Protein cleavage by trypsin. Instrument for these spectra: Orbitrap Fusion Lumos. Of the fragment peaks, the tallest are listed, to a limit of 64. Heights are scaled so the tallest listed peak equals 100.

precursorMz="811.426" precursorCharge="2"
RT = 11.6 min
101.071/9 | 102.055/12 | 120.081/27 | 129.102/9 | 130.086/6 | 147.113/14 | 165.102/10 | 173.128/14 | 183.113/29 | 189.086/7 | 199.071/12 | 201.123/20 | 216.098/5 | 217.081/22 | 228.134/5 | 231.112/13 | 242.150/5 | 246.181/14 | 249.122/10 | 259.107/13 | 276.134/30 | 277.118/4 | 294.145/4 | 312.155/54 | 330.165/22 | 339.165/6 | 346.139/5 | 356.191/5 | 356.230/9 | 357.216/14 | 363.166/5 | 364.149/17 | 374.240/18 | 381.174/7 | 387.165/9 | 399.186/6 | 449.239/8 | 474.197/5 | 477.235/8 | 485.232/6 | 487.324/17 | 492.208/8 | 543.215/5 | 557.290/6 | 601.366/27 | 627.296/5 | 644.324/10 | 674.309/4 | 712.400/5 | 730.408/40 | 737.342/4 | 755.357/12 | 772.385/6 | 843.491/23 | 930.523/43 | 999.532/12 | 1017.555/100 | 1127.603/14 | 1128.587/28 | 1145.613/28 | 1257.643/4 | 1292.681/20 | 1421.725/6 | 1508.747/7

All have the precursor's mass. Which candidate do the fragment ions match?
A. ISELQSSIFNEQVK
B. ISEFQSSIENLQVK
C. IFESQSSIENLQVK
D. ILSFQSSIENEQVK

Chosen: B (ISEFQSSIENLQVK).

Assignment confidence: almost certain
Ion assignments:
y1	147.113
y2	246.181
y3	374.240
y4	487.324
y5	601.366
y6	730.408
y7	843.491
y8	930.523
y9	1017.555
y10	1145.613
y11	1292.681
y12	1421.725
y13	1508.747
b2	201.123
b3	330.165
b4	477.235
y1-H2O	129.102
y1-NH3	130.086
y3-H2O	356.230
y3-NH3	357.216
y6-H2O	712.400
y10-H2O	1127.603
y10-NH3	1128.587
b2-H2O	183.113
b3-H2O	312.155
b6-H2O	674.309
a2	173.128
a4	449.239
int(SE-CO)	189.086
int(SE-H2O)	199.071
int(QS)	216.098
int(SE)	217.081
int(NL)	228.134
int(LQ)	242.150
int(EF-CO)	249.122
int(EF-H2O)	259.107
int(FQ)	276.134
int(EF)	277.118
int(SEF-H2O)	346.139
int(NLQ)	356.191
int(FQS)	363.166
int(SEF)	364.149
int(ENLQ)	485.232
int(SEFQ)	492.208
imm. Q	101.071
imm. E	102.055
imm. F	120.081